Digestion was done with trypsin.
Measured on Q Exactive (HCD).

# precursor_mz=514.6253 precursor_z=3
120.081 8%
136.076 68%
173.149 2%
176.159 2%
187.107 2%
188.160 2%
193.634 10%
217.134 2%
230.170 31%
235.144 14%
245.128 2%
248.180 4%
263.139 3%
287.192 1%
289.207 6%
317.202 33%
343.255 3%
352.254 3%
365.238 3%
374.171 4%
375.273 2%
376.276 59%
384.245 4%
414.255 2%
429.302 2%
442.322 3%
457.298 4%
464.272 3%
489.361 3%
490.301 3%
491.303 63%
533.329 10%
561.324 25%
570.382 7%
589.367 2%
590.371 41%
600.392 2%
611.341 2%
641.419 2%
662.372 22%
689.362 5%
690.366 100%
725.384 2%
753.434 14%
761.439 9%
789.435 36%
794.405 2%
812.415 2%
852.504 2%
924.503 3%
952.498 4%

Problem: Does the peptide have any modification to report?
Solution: Yes, list a TMT 6/10/11-plex tag on the N-terminus and a TMT 6/10/11-plex tag on K9.

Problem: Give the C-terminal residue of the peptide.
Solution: Lysine, K.

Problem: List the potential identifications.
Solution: [+229.1629]-SPFEVYVDK[+229.1629]
Estimated probability: 0.99
Alternative assignments: none

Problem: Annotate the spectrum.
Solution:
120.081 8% Imm-F
136.076 68% Imm-Y
173.149 2% unknown
176.159 2% unknown
187.107 2% unknown
188.160 2% unknown
193.634 10% unknown
217.134 2% internal-PF-CO
230.170 31% whole tag
235.144 14% internal-VY-CO
245.128 2% internal-PF
248.180 4% unknown
263.139 3% internal-VY
287.192 1% unknown
289.207 6% a1
317.202 33% b1
343.255 3% unknown
352.254 3% unknown
365.238 3% unknown
374.171 4% internal-PFE
375.273 2% unknown
376.276 59% y1
384.245 4% unknown
414.255 2% b2
429.302 2% unknown
442.322 3% unknown
457.298 4% unknown
464.272 3% unknown
489.361 3% unknown
490.301 3% unknown
491.303 63% y2
533.329 10% a3
561.324 25% b3
570.382 7% unknown
589.367 2% unknown
590.371 41% y3
600.392 2% unknown
611.341 2% unknown
641.419 2% unknown
662.372 22% a4
689.362 5% unknown
690.366 100% b4
725.384 2% unknown
753.434 14% y4
761.439 9% a5
789.435 36% b5
794.405 2% unknown
812.415 2% unknown
852.504 2% y5
924.503 3% a6
952.498 4% b6

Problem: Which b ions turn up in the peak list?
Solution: b1, b2, b3, b4, b5 and b6.

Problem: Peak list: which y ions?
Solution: y1, y2, y3, y4 and y5.